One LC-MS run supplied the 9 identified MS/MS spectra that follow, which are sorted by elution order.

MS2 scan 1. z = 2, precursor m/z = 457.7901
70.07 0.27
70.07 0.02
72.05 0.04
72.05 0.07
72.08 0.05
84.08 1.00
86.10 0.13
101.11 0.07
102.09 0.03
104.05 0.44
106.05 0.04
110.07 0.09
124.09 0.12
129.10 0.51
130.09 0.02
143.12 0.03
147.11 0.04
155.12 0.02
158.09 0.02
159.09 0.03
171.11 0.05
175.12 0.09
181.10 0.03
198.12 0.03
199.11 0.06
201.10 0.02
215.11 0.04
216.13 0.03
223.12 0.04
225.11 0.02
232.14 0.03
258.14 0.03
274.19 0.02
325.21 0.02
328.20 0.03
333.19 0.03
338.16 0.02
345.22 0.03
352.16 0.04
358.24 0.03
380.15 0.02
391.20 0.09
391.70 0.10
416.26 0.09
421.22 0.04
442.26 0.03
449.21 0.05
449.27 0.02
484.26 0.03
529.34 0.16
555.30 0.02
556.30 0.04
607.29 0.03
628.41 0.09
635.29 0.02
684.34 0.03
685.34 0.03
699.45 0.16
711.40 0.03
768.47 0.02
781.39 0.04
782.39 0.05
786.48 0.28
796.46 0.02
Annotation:
  175.12 y(1) +R
  232.14 y(2) +G
  345.22 y(3) +L
  416.26 y(4) +A
  529.34 y(5) +L
  628.41 y(6) +V
  699.45 y(7) +A
  786.48 y(8) +S
  216.13 b(2) +KS
  158.09 y(1)-NH3
  215.11 y(2)-NH3
  328.20 y(3)-NH3
  768.47 y(8)-H2O
  198.12 b(2)-H2O
  199.11 b(2)-NH3
  101.11 a(1)
  449.27 precursor-NH3++
  258.14 int SAV
  72.08 imm. V
  84.08 imm. K-NH3
  86.10 imm. L/I
What it could be:
1. KSAVLALGR (99%)
Modifications: none
Chemical formula: C40H75N13O11
Cleavages seen: 8 of 8
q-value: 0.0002
From protein: HEAT repeat domain-containing protein (NITMOv2_1179, A0A0K2G9J4)
Residues: 191-199
Organism: Nitrospira moscoviensis
Neutral mass: 913.566 Da

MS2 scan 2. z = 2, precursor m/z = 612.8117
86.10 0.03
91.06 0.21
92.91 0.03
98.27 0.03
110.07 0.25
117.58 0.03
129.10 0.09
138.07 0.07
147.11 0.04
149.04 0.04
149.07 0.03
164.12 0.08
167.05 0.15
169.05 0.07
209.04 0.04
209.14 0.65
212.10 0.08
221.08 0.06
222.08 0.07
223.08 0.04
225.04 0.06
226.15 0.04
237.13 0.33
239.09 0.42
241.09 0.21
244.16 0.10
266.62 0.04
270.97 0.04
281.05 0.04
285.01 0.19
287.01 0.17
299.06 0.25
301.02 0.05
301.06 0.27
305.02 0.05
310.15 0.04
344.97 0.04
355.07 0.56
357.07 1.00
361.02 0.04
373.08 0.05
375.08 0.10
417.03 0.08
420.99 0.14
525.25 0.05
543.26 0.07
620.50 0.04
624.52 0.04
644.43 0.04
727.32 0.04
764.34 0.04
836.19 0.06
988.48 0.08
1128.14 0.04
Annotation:
  147.11 y(1) +K
  244.16 y(2) +P
  988.48 y(9)
  237.13 b(2) +HV
  129.10 y(1)-H2O
  209.14 a(2)
  543.26 int PNMTV
  110.07 imm. H
What it could be:
1. HVPNMTVMAPK (90%)
Modifications: none
Chemical formula: C53H89N15O14S2
Cleavages seen: 3 of 10
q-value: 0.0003
From protein: 1-deoxy-D-xylulose-5-phosphate synthase (dxs, A0A0K2G973)
Residues: 438-448
Organism: Nitrospira moscoviensis
Neutral mass: 1223.609 Da

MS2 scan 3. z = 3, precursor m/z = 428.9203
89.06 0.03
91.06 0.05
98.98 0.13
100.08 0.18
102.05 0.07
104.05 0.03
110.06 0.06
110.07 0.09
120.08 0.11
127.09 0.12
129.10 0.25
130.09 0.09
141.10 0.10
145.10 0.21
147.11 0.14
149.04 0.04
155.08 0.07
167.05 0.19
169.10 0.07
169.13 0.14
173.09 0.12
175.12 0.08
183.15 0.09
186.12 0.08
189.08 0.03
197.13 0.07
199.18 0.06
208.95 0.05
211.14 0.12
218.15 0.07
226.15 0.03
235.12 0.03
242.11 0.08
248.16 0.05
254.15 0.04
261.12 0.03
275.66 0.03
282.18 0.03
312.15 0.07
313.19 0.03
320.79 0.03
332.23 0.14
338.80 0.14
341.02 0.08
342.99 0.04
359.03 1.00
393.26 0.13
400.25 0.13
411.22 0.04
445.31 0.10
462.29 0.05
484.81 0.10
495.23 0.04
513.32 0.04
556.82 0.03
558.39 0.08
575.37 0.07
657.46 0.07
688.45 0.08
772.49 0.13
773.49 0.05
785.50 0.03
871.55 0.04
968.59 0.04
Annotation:
  147.11 y(1) +K
  332.23 y(3) +GK
  445.31 y(4) +I
  558.39 y(5) +L
  657.46 y(6) +V
  772.49 y(7) +D
  871.55 y(8) +V
  968.59 y(9) +P
  484.81 y(9)++
  513.32 y(10)++ +G
  173.09 b(2) +AT
  129.10 y(1)-H2O
  130.09 y(1)-NH3
  155.08 b(2)-H2O
  242.11 b(3)-H2O
  145.10 a(2)
  254.15 int GPV
  312.15 int PVD
  411.22 int PVDV
What it could be:
1. ATSGPVDVLIGKK (99%)
Modifications: none
Chemical formula: C57H101N15O18
Cleavages seen: 10 of 12
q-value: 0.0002
From protein: IPT/TIG domain-containing protein (NITMOv2_2480, A0A0K2GD69)
Residues: 84-96
Organism: Nitrospira moscoviensis
Neutral mass: 1283.739 Da

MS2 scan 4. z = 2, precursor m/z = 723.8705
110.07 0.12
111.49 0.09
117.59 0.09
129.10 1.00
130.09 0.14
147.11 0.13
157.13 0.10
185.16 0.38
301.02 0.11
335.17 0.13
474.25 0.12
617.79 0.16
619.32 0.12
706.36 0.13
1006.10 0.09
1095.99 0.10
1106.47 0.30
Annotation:
  147.11 y(1) +K
  335.17 y(3) +GM
  619.32 y(6) +GVQ
  1106.47 y(10)
  617.79 y(11)++ +K
  129.10 y(1)-H2O
  130.09 y(1)-NH3
  185.16 a(2)
What it could be:
1. VIKGWDEGVQGMK (90%)
Modifications: none
Chemical formula: C64H103N17O19S
Cleavages seen: 5 of 12
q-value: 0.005
From protein: Peptidyl-prolyl cis-trans isomerase (fbp, A0A0K2G7T4)
Residues: 94-106
Organism: Nitrospira moscoviensis
Neutral mass: 1445.726 Da

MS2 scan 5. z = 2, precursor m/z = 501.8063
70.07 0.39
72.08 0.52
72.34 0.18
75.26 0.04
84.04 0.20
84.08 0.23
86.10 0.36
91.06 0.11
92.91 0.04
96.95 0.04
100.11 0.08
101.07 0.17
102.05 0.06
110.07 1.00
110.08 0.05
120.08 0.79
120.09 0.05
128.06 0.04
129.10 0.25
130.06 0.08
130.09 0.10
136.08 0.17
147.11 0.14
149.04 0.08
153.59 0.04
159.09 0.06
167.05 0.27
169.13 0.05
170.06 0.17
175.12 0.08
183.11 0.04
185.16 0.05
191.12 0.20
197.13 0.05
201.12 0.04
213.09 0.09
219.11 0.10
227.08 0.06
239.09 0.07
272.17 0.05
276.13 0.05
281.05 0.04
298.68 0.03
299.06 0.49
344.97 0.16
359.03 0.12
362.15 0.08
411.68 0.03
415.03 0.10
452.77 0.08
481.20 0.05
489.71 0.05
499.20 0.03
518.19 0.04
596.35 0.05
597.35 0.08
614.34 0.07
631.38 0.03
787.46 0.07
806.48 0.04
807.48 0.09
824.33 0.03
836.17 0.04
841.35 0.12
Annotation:
  175.12 y(1) +R
  272.17 y(2) +P
  596.35 y(6)
  298.68 y(6)++
  806.48 y(8) +PL
  197.13 b(2) +VP
  169.13 a(2)
  70.07 imm. P
  72.08 imm. V
  86.10 imm. L/I
What it could be:
1. VPPLPAGVPR (90%)
Modifications: none
Chemical formula: C47H79N13O11
Cleavages seen: 4 of 9
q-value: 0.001
From protein: Chaperone protein DnaK (dnaK, A0A0K2GIK4)
Residues: 448-457
Organism: Nitrospira moscoviensis
Neutral mass: 1001.598 Da

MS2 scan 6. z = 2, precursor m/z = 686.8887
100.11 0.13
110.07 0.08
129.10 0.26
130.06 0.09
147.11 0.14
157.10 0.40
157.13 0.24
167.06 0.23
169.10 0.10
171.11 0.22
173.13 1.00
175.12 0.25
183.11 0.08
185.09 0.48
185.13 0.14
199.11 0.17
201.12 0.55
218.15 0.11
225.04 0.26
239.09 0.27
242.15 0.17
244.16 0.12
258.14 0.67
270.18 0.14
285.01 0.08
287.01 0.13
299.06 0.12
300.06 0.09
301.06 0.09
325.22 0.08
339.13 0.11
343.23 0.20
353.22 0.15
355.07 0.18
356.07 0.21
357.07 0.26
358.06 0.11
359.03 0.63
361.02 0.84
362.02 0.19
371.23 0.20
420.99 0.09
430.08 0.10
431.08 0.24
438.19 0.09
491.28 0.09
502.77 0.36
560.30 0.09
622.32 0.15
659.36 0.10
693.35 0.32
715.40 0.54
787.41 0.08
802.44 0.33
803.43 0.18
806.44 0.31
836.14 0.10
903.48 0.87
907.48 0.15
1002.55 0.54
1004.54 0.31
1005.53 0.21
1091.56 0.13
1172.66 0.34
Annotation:
  175.12 y(1) +R
  715.40 y(7)
  802.44 y(8) +S
  903.48 y(9) +T
  1002.55 y(10) +V
  1172.66 y(12) +GL
  201.12 b(2) +TV
  258.14 b(3) +G
  371.23 b(4) +L
  183.11 b(2)-H2O
  353.22 b(4)-H2O
  173.13 a(2)
  343.23 a(4)
  270.18 int VGL
What it could be:
1. TVGLVTSPTGSVVR (99%)
Modifications: none
Chemical formula: C59H105N17O20
Cleavages seen: 7 of 13
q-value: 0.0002
From protein: Exodeoxyribonuclease 7 large subunit (xseA, A0A0K2GHV3)
Residues: 106-119
Organism: Nitrospira moscoviensis
Neutral mass: 1371.763 Da
Probably mixed in: IAPSPTLAMTATAK, charge 2, m/z 686.87; its peaks: y(1) 147.11, b(2) 185.13, y(2) 218.15, y(5) 491.28, y(6) 622.32, y(7) 693.35, y(8) 806.44, y(10) 1004.54

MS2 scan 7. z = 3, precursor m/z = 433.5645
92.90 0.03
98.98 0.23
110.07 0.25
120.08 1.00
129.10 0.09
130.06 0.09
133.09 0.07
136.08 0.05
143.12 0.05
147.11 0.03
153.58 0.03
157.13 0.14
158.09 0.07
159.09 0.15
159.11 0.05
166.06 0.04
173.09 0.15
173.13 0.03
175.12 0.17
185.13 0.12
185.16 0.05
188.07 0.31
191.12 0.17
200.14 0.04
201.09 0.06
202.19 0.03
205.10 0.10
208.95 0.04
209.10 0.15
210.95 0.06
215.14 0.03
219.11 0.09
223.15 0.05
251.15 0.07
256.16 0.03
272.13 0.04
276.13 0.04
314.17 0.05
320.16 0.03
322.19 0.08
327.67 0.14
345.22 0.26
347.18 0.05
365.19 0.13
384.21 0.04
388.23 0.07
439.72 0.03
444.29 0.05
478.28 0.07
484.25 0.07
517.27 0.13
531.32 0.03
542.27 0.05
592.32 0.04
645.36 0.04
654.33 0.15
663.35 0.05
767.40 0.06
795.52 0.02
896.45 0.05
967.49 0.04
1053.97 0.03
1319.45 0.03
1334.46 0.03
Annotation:
  175.12 y(1) +R
  388.23 y(3) +VN
  517.27 y(4) +E
  654.33 y(5) +H
  327.67 y(5)++
  384.21 y(6)++ +L
  896.45 y(7) +E
  967.49 y(8) +A
  484.25 y(8)++
  219.11 b(2) +FA
  645.36 b(6)
  158.09 y(1)-NH3
  272.13 y(2)-NH3
  439.72 y(7)-H2O++
  191.12 a(2)
  157.13 int AL-CO
  173.09 int AE-CO
  185.13 int AL
  201.09 int AE
  223.15 int LH-CO
  251.15 int LH
  256.16 int ALA
  314.17 int LAE
  110.07 imm. H
  120.08 imm. F
What it could be:
1. FALAELHEVNR (99%)
Modifications: none
Chemical formula: C58H91N17O17
Cleavages seen: 8 of 10
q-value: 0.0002
From protein: Uncharacterized protein (NITMOv2_4765, A0A0K2GJV5)
Residues: 304-314
Organism: Nitrospira moscoviensis
Neutral mass: 1297.672 Da
Probably mixed in: AHLYGLNSVGLR, charge 3, m/z 433.91; its peaks: b(2) 209.10, b(3) 322.19, y(3) 345.22, y(4) 444.29, y(5) 531.32, b(5) 542.27

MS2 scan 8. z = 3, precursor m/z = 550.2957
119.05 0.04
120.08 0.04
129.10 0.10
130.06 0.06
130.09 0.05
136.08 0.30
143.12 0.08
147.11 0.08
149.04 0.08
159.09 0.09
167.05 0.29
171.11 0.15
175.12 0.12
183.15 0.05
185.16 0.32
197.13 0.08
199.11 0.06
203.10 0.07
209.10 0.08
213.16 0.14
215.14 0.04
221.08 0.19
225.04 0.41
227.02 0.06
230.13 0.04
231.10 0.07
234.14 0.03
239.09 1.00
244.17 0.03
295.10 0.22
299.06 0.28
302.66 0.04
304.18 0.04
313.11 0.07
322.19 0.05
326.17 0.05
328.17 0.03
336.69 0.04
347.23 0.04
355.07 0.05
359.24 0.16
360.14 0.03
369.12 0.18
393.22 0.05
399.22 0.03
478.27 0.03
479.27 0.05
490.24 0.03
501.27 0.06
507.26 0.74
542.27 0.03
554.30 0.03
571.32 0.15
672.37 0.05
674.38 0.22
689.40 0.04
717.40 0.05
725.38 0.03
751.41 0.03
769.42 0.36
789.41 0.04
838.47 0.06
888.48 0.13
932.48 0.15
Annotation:
  175.12 y(1) +R
  359.24 y(3) +LA
  571.32 y(5) +PD
  672.37 y(6) +T
  769.42 y(7) +P
  932.48 y(8) +Y
  209.10 b(2) +HA
  322.19 b(3) +L
  393.22 b(4) +A
  507.26 b(5) +N
  302.66 b(6)++ +P
  717.40 b(7) +L
  751.41 y(7)-H2O
  304.18 b(3)-H2O
  490.24 b(5)-NH3
  479.27 a(5)
  689.40 a(7)
  326.17 int PDL
  136.08 imm. Y
What it could be:
1. HALANPLYPTPDLAR (99%)
Modifications: none
Chemical formula: C75H117N21O21
Cleavages seen: 11 of 14
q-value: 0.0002
From protein: Putative Type IV pilus biogenesis/stability protein PilW (NITMOv2_3688, A0A0K2GGJ3)
Residues: 138-152
Organism: Nitrospira moscoviensis
Neutral mass: 1647.865 Da
Probably mixed in: LVVDPVMISK, charge 2, m/z 550.82; its peaks: y(1) 147.11, b(2) 213.16, y(2) 234.14, y(3) 347.23, y(4) 478.27, y(7) 789.41, y(8) 888.48

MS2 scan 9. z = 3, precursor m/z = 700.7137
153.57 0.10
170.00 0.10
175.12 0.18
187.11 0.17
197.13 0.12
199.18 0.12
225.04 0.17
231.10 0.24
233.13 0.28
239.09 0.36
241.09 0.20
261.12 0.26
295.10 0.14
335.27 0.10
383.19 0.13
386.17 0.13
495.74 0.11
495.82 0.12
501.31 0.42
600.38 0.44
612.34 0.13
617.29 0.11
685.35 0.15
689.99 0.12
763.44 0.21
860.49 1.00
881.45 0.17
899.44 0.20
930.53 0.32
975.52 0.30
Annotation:
  175.12 y(1) +R
  501.31 y(5)
  600.38 y(6) +V
  763.44 y(7) +Y
  860.49 y(8) +P
  975.52 y(9) +D
  899.44 b(9)
  187.11 a(2)
  233.13 int PY-CO
  261.12 int PY
  383.19 int PGVE
What it could be:
1. DVKPGVESSIIDPYVAAIAR (90%)
Modifications: none
Chemical formula: C94H154N24O30
Cleavages seen: 7 of 19
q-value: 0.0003
From protein: Putative Nucleotidyl transferase (NITMOv2_3740, A0A0K2GGR4)
Residues: 184-203
Organism: Nitrospira moscoviensis
Neutral mass: 2099.119 Da

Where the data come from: The biological source of the sample is Nitrospira moscoviensis. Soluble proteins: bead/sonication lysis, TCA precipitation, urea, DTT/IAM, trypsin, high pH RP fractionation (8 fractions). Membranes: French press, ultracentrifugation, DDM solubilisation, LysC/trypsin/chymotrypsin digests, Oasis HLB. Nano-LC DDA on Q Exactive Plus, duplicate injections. The sample: run type: fraction series; strain: M-1; genome: NZ_CP011801.1; material: cells; medium: NOB mineral salts medium with nitrite; setting: membrane bioreactor, steady state; extract: soluble protein fraction, high pH reversed-phase fractionated; fraction: high pH fraction 5. Digestion: trypsin.